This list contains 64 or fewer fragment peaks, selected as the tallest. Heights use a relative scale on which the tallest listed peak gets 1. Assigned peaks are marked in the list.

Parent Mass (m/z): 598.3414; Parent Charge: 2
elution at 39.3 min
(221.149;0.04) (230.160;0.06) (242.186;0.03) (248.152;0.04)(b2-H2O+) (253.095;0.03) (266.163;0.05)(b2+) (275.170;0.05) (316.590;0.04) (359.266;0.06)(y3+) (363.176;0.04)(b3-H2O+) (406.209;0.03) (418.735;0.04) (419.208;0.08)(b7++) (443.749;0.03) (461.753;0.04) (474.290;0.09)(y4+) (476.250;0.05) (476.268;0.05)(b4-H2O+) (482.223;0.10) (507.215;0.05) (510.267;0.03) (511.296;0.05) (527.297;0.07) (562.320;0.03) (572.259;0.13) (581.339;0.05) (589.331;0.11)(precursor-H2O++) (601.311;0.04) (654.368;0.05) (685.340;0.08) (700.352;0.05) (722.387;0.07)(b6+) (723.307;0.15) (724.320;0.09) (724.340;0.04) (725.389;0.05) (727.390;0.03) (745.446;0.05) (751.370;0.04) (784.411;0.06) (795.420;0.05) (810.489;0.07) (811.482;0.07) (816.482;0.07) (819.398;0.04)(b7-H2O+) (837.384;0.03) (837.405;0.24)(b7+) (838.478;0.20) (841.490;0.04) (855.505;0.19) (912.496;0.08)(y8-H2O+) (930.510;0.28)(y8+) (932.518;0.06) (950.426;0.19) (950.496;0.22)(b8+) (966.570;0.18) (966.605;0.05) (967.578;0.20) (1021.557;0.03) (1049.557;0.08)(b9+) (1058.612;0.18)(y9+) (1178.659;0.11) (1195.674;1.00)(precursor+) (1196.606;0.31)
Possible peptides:
* HKDIIDDLVK - 99%
Modified residues: none
Explained intensity: 43%
Bonds covered: 6 of 9
Protein match: Dystonin (DST, Q03001)
Protein positions: 5881-5890

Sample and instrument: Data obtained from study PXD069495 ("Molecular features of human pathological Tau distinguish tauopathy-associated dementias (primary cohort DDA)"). Taxonomy: Homo sapiens. Proteolytic enzyme: trypsin. Spectra were acquired on timsTOF Pro.